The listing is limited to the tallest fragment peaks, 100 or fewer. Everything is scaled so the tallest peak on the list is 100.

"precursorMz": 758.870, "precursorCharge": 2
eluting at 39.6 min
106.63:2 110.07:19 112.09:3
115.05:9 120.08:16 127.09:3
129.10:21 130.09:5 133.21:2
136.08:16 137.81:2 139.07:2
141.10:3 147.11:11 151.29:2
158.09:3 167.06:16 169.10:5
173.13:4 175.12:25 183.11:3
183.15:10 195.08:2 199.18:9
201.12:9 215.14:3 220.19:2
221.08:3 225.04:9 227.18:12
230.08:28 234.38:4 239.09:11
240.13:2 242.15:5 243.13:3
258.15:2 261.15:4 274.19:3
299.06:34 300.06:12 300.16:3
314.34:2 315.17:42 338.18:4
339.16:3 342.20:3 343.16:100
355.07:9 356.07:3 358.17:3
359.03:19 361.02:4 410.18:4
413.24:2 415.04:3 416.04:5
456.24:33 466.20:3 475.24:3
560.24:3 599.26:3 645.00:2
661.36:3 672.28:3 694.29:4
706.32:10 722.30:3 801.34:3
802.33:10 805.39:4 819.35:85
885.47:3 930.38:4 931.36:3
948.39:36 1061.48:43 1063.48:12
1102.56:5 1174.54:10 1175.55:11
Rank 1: [+43.0058]-ADLLLEPC[+57.0215]SHYR 0.90
Molecular formula: C65H101N19O21S | Monoisotopic mass: 1515.7140 Da | Share of listed intensity explained: 60% | Cleavages seen: 10 of 11 | Taxon: Homo sapiens | Order taken from the database: C8-S9
Annotation:
imm. H 110.07
imm. R-17 112.09
b1 115.05
imm. Y 136.08
y1-17 158.09
y1 175.12
LL-28 internal 199.18
LE-28 internal 215.14
LL internal 227.18
b2 230.08
LE internal 243.13
a3 315.17
y2 338.18
DLL internal 342.20
b3 343.16
y6^2 410.18
b4 456.24
y3 475.24
y5 722.30
y6-18 801.34
y6-17 802.33
y6 819.35
y7-18 930.38
y7-17 931.36
y7 948.39
y8 1061.48

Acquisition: Sample species: Homo sapiens. Sample details: material: lung tissue; clinical group: adjacent non-tumor lung; method: label-free LC-MS/MS, Q Exactive, basic reversed-phase fractionation; fraction: bRPLC fraction 01. Digested with trypsin. Dissociation method: HCD.